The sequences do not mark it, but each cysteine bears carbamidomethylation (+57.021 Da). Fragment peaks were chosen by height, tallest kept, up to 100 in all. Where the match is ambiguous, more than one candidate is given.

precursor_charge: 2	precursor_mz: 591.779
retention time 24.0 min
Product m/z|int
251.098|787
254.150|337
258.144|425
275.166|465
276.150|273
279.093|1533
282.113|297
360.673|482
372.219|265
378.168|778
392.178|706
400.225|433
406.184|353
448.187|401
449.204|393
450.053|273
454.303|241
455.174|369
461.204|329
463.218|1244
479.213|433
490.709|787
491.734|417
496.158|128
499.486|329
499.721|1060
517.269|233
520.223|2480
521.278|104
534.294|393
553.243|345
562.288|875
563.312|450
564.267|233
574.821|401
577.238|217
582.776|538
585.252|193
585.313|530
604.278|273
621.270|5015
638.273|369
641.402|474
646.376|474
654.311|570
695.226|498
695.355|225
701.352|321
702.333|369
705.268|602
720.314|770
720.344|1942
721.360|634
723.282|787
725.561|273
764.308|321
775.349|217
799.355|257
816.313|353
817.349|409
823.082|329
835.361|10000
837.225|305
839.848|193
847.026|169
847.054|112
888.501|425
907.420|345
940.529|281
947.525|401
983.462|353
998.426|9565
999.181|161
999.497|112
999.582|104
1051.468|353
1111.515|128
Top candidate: ALYDVTEDEK
Conf.: high, 99%
Elemental formula: C51H79N11O21 | Intensity explained: 64% | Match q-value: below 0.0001 | Protein match: Protoheme IX farnesyltransferase (ctaB, Q9A301) | Species: Caulobacter vibrioides | Precursor neutral mass: 1181.543 Da | Stretches of unproven order: E7-D8, E9-K10
Identified fragments: 520.223 y4+, 621.270 y5+, 720.344 y6+, 360.673 y6++, 835.361 y7+, 998.426 y8+, 499.721 y8++, 1111.515 y9+, 463.218 b4+, 562.288 b5+, 907.420 b8+, 258.144 y2-H2O+, 702.333 y6-H2O+, 817.349 y7-H2O+, 490.709 y8-H2O++, 534.294 a5+, 582.776 p-H2O++, 378.168 internal YDV, 392.178 internal LYD, 479.213 internal YDVT

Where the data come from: Species of origin: Caulobacter vibrioides NA1000. Sample conditions: strain: NA1000; medium: PYE. Digested with trypsin. The spectra were recorded on timsTOF Pro.